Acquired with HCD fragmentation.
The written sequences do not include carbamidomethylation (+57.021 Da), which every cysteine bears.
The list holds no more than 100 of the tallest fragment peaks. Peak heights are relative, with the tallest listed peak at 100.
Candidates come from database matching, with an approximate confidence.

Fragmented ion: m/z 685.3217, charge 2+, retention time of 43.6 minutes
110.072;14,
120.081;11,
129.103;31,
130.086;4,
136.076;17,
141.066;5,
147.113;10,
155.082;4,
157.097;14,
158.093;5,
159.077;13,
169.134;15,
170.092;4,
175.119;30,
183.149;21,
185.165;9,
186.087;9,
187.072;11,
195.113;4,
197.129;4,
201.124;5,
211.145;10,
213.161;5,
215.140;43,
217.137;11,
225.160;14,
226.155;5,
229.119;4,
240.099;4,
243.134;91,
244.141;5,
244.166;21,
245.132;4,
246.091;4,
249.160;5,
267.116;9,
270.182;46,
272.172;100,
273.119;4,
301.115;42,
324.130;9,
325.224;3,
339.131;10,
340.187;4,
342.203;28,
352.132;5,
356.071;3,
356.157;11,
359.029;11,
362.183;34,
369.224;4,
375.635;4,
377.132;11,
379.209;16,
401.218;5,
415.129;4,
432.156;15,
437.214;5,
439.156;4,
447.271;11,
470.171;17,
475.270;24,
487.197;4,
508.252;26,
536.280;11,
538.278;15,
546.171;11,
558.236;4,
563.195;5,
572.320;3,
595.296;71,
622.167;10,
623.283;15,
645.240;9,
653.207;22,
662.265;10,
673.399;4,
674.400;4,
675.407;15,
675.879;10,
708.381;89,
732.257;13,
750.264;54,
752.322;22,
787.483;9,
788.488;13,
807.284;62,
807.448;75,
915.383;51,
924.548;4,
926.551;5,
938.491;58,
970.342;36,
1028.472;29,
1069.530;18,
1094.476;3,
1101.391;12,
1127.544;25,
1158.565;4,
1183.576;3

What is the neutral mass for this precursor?
1368.629 Da. Working: subtract the proton mass 1.00728 from the m/z, then multiply by 2.

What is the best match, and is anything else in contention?
* N[Deamidated]ANMMVLGHEPR, 0.85
* NAN[Deamidated]MMVLGHEPR, 0.15
The peaks do not settle the modification site.

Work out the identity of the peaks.
272.172,y2
708.381,y6
807.448,y7
595.296,y5
938.491,y8
270.182,int(VLG)
301.115,b3
175.119,y1
1069.530,y9
538.278,y4
432.156,b4
110.072,immonium H
159.077,a2
377.132,int(NMM)
546.171,b5-NH3
187.072,b2
662.265,b6
645.240,b6-NH3
324.130,int(GHE)
401.218,y3
563.195,b5
158.093,y1-NH3
437.214,int(LGHE)
273.119,a3
415.129,b4-NH3
1183.576,y10
Looks chimeric with: IEVLYEDEGFR [z=2] - b2 243.134, b3 342.203, y3 379.209, y4 508.252, y5 623.283, y6 752.322, y7 915.383, y8 1028.472, y9 1127.544